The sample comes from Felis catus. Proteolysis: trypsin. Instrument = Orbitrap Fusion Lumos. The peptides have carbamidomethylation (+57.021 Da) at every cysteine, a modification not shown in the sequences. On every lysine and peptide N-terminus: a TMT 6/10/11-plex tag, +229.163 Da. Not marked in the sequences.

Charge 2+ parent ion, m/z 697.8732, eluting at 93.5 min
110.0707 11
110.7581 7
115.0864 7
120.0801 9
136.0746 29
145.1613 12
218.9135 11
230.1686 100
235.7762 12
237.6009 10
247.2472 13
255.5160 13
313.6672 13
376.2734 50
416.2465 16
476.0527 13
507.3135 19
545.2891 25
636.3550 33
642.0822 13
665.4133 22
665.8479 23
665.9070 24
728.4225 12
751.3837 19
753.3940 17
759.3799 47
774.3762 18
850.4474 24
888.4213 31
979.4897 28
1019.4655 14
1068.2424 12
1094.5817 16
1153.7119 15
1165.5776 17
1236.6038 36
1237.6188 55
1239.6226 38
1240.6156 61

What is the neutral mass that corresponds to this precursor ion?
1393.732 Da; that is (m/z − 1.00728) times 2.

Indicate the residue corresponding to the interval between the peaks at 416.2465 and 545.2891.
The distance between the peaks is 129.0426, which fits the residue mass of glutamate (E), 129.0426.

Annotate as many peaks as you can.
376.2734 = y1 | 507.3135 = y2 | 636.3550 = y3 | 751.3837 = y4 | 850.4474 = y5 | 979.4897 = y6 | 416.2465 = b1 | 545.2891 = b2 | 759.3799 = b4 | 888.4213 = b5 | 1019.4655 = b6 | 230.1686 = tag ion

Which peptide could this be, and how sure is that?
1) WEVDEMK (99%)

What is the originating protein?
Calnexin (CANX, A0ABI7ZKC6), residues 105 to 111.